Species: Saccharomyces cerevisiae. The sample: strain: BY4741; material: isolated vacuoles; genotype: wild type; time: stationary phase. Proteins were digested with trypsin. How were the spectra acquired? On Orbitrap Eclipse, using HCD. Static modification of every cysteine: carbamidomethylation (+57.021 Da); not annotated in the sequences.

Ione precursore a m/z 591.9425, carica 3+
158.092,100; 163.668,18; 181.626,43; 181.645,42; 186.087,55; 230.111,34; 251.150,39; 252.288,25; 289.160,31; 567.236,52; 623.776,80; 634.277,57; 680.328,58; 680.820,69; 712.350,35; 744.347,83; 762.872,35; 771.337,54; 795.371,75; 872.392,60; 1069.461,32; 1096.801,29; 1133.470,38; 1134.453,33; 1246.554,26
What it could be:
1. NATGALLNM[+15.9949]THSEENR | very strong
Calculated monoisotopic mass: 1772.8112 Da; Mass error: -3.1 ppm; Share of listed intensity explained: 63%; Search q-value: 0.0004; Species: Saccharomyces cerevisiae
Peak labels:
y2 +NR	289.160
y5 +SEE	634.277
y6 +H	771.337
y7 +T	872.392
y9 +NM[+15.9949]	1133.470
y9(2+)	567.236
y10 +L	1246.554
y10(2+)	623.776
y11(2+) +L	680.328
y13(2+) +GA	744.347
b2 +NA	186.087
y9-64	1069.461
y13-64(2+)	712.350
a2	158.092